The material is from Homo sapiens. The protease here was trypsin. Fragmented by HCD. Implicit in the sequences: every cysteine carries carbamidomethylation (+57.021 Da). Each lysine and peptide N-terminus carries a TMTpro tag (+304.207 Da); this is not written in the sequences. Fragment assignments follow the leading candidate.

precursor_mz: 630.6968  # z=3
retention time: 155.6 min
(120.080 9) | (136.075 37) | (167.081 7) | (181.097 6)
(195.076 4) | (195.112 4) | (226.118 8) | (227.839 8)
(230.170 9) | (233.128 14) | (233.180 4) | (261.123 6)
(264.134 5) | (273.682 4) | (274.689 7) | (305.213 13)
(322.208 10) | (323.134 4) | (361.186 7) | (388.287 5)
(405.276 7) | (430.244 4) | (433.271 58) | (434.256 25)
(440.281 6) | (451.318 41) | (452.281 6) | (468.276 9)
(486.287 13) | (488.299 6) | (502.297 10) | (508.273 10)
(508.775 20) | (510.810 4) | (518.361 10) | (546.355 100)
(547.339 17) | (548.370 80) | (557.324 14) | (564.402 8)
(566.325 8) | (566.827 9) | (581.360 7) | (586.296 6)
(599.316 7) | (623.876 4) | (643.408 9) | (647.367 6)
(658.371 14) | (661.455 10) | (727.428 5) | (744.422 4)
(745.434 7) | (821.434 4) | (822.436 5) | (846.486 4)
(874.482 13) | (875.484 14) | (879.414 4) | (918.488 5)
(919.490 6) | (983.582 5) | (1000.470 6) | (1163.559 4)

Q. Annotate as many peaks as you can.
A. 195.112: PP internal, 226.118: PQ internal, 274.689: y2++, 305.213: tag ion, 405.276: a1, 433.271: b1, 451.318: y1, 518.361: a2, 546.355: b2, 548.370: y2, 623.876: y9-H3PO4++, 643.408: b3, 661.455: y3

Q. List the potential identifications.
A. QLPPPS(+79.97)PQLPK (high, 99%)

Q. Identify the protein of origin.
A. KN motif and ankyrin repeat domain-containing protein 1 (KANK1, Q14678), residues 139 to 149.